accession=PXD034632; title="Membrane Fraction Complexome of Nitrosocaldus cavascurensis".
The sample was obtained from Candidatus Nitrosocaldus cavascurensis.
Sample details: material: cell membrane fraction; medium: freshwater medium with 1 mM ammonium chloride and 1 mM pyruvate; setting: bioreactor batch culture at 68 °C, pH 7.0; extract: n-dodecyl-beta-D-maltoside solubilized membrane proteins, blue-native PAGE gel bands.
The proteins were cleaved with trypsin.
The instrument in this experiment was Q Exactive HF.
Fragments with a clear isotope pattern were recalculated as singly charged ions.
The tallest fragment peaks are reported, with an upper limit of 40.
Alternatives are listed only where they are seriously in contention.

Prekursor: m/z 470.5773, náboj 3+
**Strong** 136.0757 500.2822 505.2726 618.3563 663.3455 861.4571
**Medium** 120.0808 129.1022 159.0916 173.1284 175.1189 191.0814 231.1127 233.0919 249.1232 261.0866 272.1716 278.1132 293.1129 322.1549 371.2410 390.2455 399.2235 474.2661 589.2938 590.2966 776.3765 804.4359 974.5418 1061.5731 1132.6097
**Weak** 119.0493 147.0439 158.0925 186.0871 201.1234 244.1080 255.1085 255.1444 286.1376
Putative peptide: YNASIGWIDSKR, 99%
Modified residues: none
Elemental formula: C63H96N18O19
Calculated monoisotopic mass: 1408.7099 Da
Backbone bonds with an ion: 9 of 11
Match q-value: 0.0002
Source protein: Peptide/opine/nickel ABC uptake transporter, substrate-binding protein (NCAV_0776, A0A2K5AQR5)
Organism: Candidatus Nitrosocaldus
Neutral mass: 1408.710 Da
Order taken from the database: Y1-N2, S10-K11
Fragment annotation: Imm-Y = 136.08, y1-NH3 = 158.09, Imm-W = 159.09, int(SI-CO) = 173.13, y1 = 175.12, int(NA) = 186.09, int(SI) = 201.12, int(GW) = 244.11, b2-NH3 = 261.09, b2 = 278.11, y3 = 390.25, y4 = 505.27, y5 = 618.36, y6 = 804.44, y7 = 861.46, y8 = 974.54, y9 = 1061.57, y10 = 1132.61